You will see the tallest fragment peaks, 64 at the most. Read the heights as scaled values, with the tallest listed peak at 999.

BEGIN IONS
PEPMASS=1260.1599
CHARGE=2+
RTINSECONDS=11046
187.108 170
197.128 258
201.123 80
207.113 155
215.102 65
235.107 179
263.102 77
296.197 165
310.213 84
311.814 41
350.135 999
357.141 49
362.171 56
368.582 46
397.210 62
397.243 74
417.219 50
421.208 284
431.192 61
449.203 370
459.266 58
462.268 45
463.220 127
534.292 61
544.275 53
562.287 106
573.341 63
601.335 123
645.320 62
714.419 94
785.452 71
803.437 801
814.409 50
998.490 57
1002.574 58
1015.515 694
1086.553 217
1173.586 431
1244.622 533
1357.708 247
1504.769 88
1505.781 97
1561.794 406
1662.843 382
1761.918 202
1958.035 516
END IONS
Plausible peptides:
1. SFDVLPVVTGFIASAPDGSVTNLGR (prob. 0.99)
Mods: none
Calculated monoisotopic mass: 2518.3068 Da
Cleavages seen: 15 of 24
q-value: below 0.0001
Protein match: Aspartokinase/homoserine dehydrogenase (CT2030, Q8KAX1)
Location: 177-201
Order not shown by the fragments: S1-F2, P6-V7, P16-D17, G18-T21, N22-R25
Annotated peaks: {"internal SV": 187.108, "internal PV": 197.128, "internal VT": 201.123, "a2": 207.113, "internal DV": 215.102, "b2": 235.107, "internal FD": 263.102, "internal PVV": 296.197, "internal VLP": 310.213, "b3": 350.135, "internal PDGS": 357.141, "internal FDV": 362.171, "internal PVVT": 397.243, "a4": 421.208, "b4-H2O": 431.192, "b4": 449.203, "y4": 459.266, "a5": 534.292, "b5-H2O": 544.275, "b5": 562.287, "internal PVVTGF": 601.335, "y8": 803.437, "y10-NH3": 998.490, "y10": 1015.515, "y11": 1086.553, "y12": 1173.586, "y13": 1244.622, "y14": 1357.708, "y15": 1504.769, "y15 isotope": 1505.781, "y16": 1561.794, "y17": 1662.843, "y18": 1761.918, "y20": 1958.035}

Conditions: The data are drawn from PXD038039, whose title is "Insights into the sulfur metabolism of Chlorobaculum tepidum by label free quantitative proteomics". The sample under study is from Chlorobaculum tepidum TLS. Experimental condition: material: whole cell lysate; time: 40 hours post incubation. The digestion used trypsin. Peptide fragmentation: HCD.